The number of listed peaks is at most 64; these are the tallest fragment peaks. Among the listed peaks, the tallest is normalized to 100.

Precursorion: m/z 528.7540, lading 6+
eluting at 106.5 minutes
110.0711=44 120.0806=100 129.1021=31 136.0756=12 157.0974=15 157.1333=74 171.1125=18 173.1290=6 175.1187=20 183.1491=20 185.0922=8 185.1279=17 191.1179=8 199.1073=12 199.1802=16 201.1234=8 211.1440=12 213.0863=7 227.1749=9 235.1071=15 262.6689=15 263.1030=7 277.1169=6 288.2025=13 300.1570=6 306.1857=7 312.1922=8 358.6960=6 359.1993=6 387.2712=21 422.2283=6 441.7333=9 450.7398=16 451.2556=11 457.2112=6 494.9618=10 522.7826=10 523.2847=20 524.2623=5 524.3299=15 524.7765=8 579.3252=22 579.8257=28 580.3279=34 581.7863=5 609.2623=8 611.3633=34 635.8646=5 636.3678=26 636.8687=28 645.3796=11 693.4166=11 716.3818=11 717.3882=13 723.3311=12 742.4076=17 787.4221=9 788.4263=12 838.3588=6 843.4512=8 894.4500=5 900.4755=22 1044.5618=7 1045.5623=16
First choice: AISPDKDNFHFEVKDDFDFGTMSHVIR (90%)
Modified residues: none | Formula: C142H207N37O44S | Theoretical neutral mass: 3166.4818 Da | Matched intensity: 51% | Source protein: NAD(P) transhydrogenase, mitochondrial (Nnt, Q61941) | Organism: Mus musculus | Measured neutral mass: 3166.480 Da | Order not shown by the fragments: A1-I2, S3-F17, D18-F19
Fragment matches: imm H at 110.0711; imm F at 120.0806; int. SP-CO at 157.0974; a2 at 157.1333; int. IS-CO at 173.1290; y1 at 175.1187; int. SP at 185.0922; b2 at 185.1279; int. IS at 201.1234; int. PD at 213.0863; int. DF-CO at 235.1071; y4^2+ at 262.6689; int. DF at 263.1030; int. FE at 277.1169; y2 at 288.2025; y5^2+ at 306.1857; y3 at 387.2712; y7^2+ at 422.2283; y8-H2O^2+ at 441.7333; y8^2+ at 450.7398; y4 at 524.3299; y10^2+ at 581.7863; y5 at 611.3633; y6 at 742.4076; y7 at 843.4512; y8 at 900.4755
Probably co-isolated: TPILLGSLAHQIYR/3 at m/z 527.98, with b2 at 199.1073; b3 at 312.1922; y4 at 579.3252; y5 at 716.3818; y6 at 787.4221; y9 at 1044.5618

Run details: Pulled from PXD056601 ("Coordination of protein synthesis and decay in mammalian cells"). The sample was sourced from Mus musculus. Enzyme: trypsin. Note that the data were acquired on Orbitrap Exploris 480 with HCD fragmentation.